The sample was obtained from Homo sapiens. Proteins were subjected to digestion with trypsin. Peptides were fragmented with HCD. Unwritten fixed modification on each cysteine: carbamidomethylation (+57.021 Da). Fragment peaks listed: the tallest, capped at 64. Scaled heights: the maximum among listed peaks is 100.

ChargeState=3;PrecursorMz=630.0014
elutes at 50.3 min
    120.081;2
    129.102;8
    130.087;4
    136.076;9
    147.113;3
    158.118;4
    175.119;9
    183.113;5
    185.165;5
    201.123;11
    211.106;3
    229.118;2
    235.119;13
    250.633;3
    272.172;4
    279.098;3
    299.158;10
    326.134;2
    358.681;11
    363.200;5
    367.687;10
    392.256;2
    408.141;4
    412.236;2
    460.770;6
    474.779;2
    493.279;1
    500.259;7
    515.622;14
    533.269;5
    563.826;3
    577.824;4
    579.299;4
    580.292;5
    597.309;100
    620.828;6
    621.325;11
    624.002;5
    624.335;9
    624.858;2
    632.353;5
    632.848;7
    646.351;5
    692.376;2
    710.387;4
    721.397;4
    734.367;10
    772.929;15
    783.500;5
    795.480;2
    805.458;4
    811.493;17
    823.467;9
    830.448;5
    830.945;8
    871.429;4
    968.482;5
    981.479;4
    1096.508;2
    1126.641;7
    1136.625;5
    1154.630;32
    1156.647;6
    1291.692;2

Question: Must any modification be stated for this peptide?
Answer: No, nothing to report.

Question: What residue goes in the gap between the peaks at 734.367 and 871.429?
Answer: The spacing comes out at 137.062. That corresponds to histidine (H), residue mass 137.059.

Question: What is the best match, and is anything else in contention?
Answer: EVDPLRIPPHHPHTSR
Confidence: confident

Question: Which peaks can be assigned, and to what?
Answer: 597.309 [y5] | 1154.630 [b10] | 772.929 [y13^2+] | 515.622 [y13^3+] | 235.119 [internal PH] | 358.681 [y6-H2O^2+] | 201.123 [a2] | 367.687 [y6^2+] | 299.158 [y5^2+] | 734.367 [y6] | 624.335 [parent-NH3^3+] | 823.467 [b7] | 175.119 [y1] | 830.945 [y14^2+ isotope] | 500.259 [y4] | 1126.641 [a10] | 460.770 [b8^2+] | 830.448 [y14^2+] | 363.200 [y3] | 624.002 [parent-H2O^3+] | 580.292 [y5-NH3] | 1136.625 [b10-H2O] | 533.269 [y9^2+] | 646.351 [b11^2+] | 968.482 [y8] | 577.824 [b10^2+] | 871.429 [y7] | 710.387 [b6] | 805.458 [b7-H2O] | 579.299 [y5-H2O] | 250.633 [y4^2+] | 211.106 [b2-H2O] | 1291.692 [b11] | 326.134 [b3-H2O] | 692.376 [b6-H2O] | 229.118 [b2] | 412.236 [b7^2+]